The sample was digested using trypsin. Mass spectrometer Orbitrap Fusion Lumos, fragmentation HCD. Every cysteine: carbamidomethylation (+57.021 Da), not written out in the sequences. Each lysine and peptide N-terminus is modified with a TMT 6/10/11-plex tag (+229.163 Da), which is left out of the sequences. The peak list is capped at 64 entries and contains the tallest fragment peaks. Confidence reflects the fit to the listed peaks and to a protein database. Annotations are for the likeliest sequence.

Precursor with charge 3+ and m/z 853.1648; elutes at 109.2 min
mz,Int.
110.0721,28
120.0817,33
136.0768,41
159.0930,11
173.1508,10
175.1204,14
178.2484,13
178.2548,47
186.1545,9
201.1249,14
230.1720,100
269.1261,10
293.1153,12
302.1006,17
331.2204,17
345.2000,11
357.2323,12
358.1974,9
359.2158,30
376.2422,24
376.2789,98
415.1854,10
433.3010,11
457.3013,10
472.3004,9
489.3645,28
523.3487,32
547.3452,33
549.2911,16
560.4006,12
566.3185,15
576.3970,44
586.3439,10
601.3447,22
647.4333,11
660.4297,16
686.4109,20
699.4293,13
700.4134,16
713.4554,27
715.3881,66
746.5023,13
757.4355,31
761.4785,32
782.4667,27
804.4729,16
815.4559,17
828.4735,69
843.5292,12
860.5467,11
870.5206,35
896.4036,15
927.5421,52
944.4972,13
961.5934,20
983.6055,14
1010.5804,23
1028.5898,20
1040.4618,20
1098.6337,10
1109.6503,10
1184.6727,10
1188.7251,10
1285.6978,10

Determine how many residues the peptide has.
The peptide is 21 residues long.

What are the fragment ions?
y(1) at 376.2789; y(2) at 433.3010; y(3) at 547.3452; y(4) at 660.4297; y(5) at 761.4785; y(6) at 860.5467; y(7) at 961.5934; y(10) at 1188.7251; b(1) at 345.2000; b(3) at 586.3439; b(4) at 715.3881; b(5) at 828.4735; b(6) at 927.5421; b(7) at 1028.5898; b(9) at 1184.6727; y(7)-H2O^2 at 472.3004; y(20)-NH3^2 at 1098.6337; b(7)-H2O at 1010.5804; b(8)-H2O at 1109.6503; tag ion at 230.1720

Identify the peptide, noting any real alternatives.
DQIELVTVGNAGGLTVTLNGK
Confidence in the match: secure, 99%

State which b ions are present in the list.
b1, b3, b4, b5, b6, b7 and b9.

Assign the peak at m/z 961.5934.
For m/z 961.5934, the assignment is y(7): the last 7 residues (TVTLNGK), charge 1+.

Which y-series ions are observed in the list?
y1, y2, y3, y4, y5, y6, y7 and y10.

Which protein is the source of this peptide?
Transcriptional regulator, XRE family (Dhaf_3128, B8G090), residues 218 to 238.